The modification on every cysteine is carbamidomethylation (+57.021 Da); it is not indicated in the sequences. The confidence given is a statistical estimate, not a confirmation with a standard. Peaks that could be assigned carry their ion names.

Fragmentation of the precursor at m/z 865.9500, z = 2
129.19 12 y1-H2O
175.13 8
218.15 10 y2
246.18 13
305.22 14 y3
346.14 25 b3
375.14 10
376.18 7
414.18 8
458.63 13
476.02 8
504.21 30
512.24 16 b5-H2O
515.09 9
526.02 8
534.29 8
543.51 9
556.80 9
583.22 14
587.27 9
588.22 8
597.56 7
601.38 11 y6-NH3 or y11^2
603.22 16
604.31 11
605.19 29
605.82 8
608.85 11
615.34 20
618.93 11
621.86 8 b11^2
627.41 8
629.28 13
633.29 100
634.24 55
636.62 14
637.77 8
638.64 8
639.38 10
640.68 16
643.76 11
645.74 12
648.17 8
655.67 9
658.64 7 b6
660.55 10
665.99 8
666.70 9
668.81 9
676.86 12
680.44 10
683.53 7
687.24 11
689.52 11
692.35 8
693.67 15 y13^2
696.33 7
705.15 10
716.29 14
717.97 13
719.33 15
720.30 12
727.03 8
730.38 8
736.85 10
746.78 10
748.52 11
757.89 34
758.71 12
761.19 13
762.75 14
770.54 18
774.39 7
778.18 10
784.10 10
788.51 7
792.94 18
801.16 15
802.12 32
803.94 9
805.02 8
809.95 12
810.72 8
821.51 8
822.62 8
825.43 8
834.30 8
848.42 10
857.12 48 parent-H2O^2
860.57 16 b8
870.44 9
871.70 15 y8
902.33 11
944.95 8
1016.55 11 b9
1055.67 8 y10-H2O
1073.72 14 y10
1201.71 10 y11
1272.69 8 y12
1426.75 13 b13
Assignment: SEEIAKSDRPELASAK, almost certain
Mods: none
Elemental formula: C72H123N21O28
Calculated monoisotopic mass: 1729.8846 Da
Mass error: +0.5 ppm
Explained intensity: 20%
Bond coverage: 9 of 15
Neutral mass: 1729.885 Da
Residues whose order the peaks leave open: S1-E3, S7-D8, P10-E11, L12-A13, A15-K16

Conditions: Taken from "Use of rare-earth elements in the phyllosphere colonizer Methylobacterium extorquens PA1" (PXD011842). The sample was prepared from Methylorubrum extorquens PA1. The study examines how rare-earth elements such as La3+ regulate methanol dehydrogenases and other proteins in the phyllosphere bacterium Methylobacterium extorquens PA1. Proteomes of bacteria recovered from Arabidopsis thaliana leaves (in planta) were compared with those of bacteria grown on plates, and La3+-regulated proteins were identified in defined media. Experimental condition: strain: PA1; material: bacterial cells. Protease used: trypsin. The instrument in this experiment was Orbitrap Fusion; ions were fragmented by HCD. Fragments were measured at unit resolution, so match them within 0.5 m/z.